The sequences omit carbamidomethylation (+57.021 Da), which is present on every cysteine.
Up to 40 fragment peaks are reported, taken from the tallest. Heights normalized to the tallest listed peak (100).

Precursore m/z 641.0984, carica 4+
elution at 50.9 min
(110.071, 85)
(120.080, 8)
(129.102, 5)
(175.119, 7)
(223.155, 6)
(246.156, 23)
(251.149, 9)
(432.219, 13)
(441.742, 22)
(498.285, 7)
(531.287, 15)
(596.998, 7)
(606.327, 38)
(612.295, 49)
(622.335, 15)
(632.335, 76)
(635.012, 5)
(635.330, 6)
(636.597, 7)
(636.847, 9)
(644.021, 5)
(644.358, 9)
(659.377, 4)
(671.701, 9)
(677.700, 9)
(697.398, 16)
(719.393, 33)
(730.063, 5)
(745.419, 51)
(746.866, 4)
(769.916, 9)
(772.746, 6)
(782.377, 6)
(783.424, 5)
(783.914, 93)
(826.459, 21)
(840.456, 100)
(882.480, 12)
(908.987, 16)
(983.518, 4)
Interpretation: GRLQLEIRAPTSDEIHITVGEAR (prob. 99%)
Theoretical neutral mass: 2560.3721 Da
Explained intensity: 83%
Bond coverage: 11 of 22
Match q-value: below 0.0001
From protein: Protein kinase C gamma type (Prkcg, P63318)
Residues: 159-181
Species: Mus musculus
Peak assignments: 110.071 [Imm-H], 175.119 [y1], 223.155 [internal IH-CO], 246.156 [y2], 251.149 [internal IH], 432.219 [y4], 441.742 [y8++], 498.285 [y9++], 531.287 [y5], 606.327 [b16+++], 622.335 [y17+++], 632.335 [y6], 636.597 [precursor-H2O++++], 636.847 [precursor-NH3++++], 644.021 [b17+++], 644.358 [b17+++ isotope], 677.700 [b18+++], 697.398 [b6], 719.393 [b13++], 745.419 [y7], 772.746 [b21+++], 783.424 [y21+++], 783.914 [b14++], 840.456 [b15++], 882.480 [y8], 908.987 [b16++]

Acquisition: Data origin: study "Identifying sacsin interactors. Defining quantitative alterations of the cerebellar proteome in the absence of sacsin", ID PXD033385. Species in the dataset: Homo sapiens and Mus musculus. The sample: strain: C57BL/6; material: cerebellum; genotype: wild type; extract: whole tissue lysate (8 M urea); method: Orbitrap Exploris 480. The proteins were cleaved with trypsin. The peptide ions were fragmented by HCD.